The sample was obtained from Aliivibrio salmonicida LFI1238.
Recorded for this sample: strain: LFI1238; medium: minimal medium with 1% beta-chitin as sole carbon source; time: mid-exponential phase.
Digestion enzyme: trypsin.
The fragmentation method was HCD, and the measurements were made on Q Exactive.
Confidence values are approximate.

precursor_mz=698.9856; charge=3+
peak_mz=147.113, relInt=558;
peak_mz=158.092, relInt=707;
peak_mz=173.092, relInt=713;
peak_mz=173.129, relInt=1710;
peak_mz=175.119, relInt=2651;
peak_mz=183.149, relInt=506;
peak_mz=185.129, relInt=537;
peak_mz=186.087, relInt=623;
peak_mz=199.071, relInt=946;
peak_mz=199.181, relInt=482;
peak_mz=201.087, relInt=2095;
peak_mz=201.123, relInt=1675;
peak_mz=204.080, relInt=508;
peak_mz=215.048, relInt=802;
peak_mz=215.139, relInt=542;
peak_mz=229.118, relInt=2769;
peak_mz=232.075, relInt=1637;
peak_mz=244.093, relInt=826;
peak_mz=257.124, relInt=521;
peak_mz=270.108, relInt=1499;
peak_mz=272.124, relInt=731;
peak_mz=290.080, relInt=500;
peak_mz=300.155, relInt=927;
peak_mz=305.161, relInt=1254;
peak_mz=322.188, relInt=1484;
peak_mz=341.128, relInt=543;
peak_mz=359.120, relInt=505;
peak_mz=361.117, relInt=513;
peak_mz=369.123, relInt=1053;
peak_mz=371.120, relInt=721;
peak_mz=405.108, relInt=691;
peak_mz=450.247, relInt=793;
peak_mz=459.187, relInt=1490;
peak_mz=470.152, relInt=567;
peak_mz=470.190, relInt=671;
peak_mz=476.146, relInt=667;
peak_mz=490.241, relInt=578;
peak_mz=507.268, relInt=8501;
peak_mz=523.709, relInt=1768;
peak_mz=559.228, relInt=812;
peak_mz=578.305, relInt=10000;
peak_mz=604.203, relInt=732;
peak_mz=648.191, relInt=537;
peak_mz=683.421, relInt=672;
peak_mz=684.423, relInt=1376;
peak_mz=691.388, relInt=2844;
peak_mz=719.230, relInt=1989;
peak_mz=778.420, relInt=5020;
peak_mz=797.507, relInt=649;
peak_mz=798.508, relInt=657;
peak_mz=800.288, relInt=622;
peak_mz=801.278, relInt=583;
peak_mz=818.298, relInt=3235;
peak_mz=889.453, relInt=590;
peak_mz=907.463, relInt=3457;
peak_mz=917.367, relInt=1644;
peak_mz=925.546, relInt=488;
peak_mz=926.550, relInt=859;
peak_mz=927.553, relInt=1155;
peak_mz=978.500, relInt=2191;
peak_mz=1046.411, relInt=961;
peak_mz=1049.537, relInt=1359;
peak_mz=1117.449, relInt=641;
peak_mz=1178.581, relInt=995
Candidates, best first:
  AC[Carbamidomethyl]EDQDVVEAAESLAGQFR [high]
Modifications: carbamidomethylation on C2; Formula: C86H135N25O34S; Calculated monoisotopic mass: 2093.9324 Da; Precursor mass error: +1.2 ppm; Matched intensity: 79%; Cleavages seen: 17 of 18; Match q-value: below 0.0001; Source protein: Uncharacterized protein (VSAL_I1356, B6EKF7); Position in protein: 28-46; Organism: Aliivibrio salmonicida; Precursor neutral mass: 2093.935 Da; Stretches of unproven order: A1-C2
Ion assignments:
y1-NH3	158.09
int. EA-CO	173.09
int. SL-CO	173.13
y1	175.12
int. LA	185.13
int. GQ	186.09
int. EA	201.09
int. SL	201.12
a2	204.08
int. VE	229.12
b2	232.08
int. DQ	244.09
int. AGQ	257.12
int. EAA	272.12
int. C[Carbamidomethyl]E	290.08
int. VEA	300.16
y2-NH3	305.16
y2	322.19
int. DQD	359.12
b3	361.12
int. C[Carbamidomethyl]ED	405.11
y3	450.25
b4	476.15
y4-NH3	490.24
y4	507.27
y5	578.31
b5	604.20
y6	691.39
b6	719.23
y7	778.42
b7-H2O	800.29
b7-NH3	801.28
b7	818.30
y8-H2O	889.45
y8	907.46
b8	917.37
y9	978.50
b9	1046.41
y10	1049.54
b10	1117.45
y11	1178.58